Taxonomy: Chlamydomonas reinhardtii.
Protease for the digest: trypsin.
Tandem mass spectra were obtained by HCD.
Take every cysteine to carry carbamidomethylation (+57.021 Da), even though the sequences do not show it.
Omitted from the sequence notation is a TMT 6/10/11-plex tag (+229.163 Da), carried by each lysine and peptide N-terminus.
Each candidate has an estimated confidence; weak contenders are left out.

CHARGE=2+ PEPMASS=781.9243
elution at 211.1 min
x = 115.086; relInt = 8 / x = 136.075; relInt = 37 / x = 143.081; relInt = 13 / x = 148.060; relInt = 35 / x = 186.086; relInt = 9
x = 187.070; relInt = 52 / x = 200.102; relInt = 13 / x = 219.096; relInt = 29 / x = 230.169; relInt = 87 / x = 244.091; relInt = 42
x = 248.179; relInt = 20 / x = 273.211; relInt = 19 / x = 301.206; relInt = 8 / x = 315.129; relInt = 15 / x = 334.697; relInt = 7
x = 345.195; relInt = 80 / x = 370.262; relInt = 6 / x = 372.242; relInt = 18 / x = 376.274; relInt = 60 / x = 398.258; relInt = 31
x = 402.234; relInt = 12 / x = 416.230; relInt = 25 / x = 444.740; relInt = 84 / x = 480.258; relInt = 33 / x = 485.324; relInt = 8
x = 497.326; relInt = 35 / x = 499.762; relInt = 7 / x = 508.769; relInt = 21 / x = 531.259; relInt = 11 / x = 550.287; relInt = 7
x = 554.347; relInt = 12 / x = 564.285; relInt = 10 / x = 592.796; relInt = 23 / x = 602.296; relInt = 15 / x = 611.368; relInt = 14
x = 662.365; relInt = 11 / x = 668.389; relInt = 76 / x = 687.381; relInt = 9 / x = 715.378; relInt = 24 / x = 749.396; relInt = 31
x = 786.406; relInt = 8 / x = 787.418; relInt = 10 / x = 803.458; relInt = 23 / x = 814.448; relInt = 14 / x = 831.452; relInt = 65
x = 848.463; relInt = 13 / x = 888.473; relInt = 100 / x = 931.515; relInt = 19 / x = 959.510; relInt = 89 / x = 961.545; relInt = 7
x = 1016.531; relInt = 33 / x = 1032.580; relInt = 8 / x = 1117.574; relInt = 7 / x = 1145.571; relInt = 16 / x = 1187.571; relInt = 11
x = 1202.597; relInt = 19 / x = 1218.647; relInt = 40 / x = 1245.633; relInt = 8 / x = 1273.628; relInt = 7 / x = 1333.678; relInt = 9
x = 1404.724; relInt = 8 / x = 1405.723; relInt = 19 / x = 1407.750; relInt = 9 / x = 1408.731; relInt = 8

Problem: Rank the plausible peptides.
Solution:
1) DGEALVSGGGDK [99%]

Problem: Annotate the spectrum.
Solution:
230.17  intact tag
345.20  b1
376.27  y1
1218.65  y11
749.40  y6
715.38  b5
602.30  b4
814.45  b6
848.46  y7
662.37  y5
531.26  b3
1187.57  b11
687.38  a5
1032.58  y9
961.55  y8